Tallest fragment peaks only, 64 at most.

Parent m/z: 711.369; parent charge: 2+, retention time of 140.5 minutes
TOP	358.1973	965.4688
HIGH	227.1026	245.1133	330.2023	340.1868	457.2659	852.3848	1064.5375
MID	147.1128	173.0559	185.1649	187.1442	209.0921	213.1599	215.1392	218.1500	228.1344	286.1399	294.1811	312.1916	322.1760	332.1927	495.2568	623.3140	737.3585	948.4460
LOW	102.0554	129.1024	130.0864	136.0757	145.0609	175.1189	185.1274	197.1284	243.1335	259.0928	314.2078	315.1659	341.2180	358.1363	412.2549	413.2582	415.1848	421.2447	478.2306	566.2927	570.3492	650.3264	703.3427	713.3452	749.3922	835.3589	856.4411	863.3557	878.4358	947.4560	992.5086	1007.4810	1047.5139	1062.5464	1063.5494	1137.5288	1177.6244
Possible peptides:
1. [+42.0106]-TTLVLDNGAYNAK	99%
Elemental formula: C62H100N16O22; Monoisotopic mass: 1420.7198 Da; Backbone bonds with an ion: 11 of 12; Source protein: Actin-related protein 6 (ACTR6, Q9GZN1); Residues: 2-14; Precursor neutral mass: 1420.723 Da
Ion assignments: 147.1128 y1+, 218.1500 y2+, 332.1927 y3+, 495.2568 y4+, 566.2927 y5+, 623.3140 y6+, 737.3585 y7+, 852.3848 y8+, 965.4688 y9+, 1064.5375 y10+, 1177.6244 y11+, 245.1133 b2+, 358.1973 b3+, 457.2659 b4+, 570.3492 b5+, 856.4411 b8+, 129.1024 y1-H2O+, 130.0864 y1-NH3+, 315.1659 y3-NH3+, 478.2306 y4-NH3+, 835.3589 y8-NH3+, 947.4560 y9-H2O+, 948.4460 y9-NH3+, 1047.5139 y10-NH3+, 227.1026 b2-H2O+, 340.1868 b3-H2O+, 330.2023 a3+, 185.1649 int LV-CO, 187.1442 int TL-CO, 197.1284 int TL-H2O, 213.1599 int LV, 215.1392 int TL, 314.2078 int TLV, 358.1363 int DNGA, 136.0757 Imm-Y

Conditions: This sample is of Homo sapiens origin. Sample conditions: material: cells; strain: 143B.TK- and its rho0 derivative (mixed); method: SILAC labelling, Q Exactive; silac mix: rho0 cells versus parental 143B.TK- cells. The proteins were cleaved with trypsin. Precursors were fragmented using HCD.